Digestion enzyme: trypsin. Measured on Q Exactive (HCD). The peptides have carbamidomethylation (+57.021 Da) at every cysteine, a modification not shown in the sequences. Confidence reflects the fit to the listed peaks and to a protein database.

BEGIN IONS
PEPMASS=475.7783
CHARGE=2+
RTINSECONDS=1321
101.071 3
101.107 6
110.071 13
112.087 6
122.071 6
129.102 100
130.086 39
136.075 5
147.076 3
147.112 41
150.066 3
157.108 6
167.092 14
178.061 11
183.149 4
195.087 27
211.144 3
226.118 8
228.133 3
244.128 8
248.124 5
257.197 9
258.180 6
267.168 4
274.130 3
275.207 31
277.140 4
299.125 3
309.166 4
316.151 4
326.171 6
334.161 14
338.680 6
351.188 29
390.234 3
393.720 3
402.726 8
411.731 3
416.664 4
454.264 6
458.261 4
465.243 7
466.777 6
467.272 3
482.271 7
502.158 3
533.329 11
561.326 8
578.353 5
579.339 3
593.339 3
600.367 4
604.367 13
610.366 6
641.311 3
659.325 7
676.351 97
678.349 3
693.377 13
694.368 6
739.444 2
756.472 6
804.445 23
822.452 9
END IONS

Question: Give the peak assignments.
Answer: 147.112 (y1+ +K) | 275.207 (y2+ +K) | 390.234 (y3+ +D) | 600.367 (y5+ +PL) | 756.472 (y6+ +R) | 195.087 (b2+ +GH) | 351.188 (b3+ +R) | 561.326 (b5+ +PL) | 676.351 (b6+ +D) | 338.680 (b6++) | 804.445 (b7+ +K) | 402.726 (b7++) | 129.102 (y1-H2O+) | 130.086 (y1-NH3+) | 257.197 (y2-H2O+) | 258.180 (y2-NH3+) | 739.444 (y6-NH3+) | 334.161 (b3-NH3+) | 659.325 (b6-NH3+) | 393.720 (b7-H2O++) | 167.092 (a2+) | 533.329 (a5+) | 466.777 (prec-H2O++) | 467.272 (prec-NH3++) | 183.149 (int(PL-CO)) | 211.144 (int(PL)) | 244.128 (int(DK)) | 326.171 (int(PLD)) | 454.264 (int(PLDK)) | 482.271 (int(RPLD)) | 101.107 (immonium K) | 110.071 (immonium H) | 112.087 (immonium R-NH3)

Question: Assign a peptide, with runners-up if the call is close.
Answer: {"GHRPLDKK": 0.99}

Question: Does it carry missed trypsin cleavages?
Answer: It contains 1, located after K7.

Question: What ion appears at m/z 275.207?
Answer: The peak at m/z 275.207 is assigned to y2+, which represents the last 2 residues (KK), charge 1+.

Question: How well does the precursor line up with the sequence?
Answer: The m/z should be 475.7802 in theory, so the error is -3.9 ppm.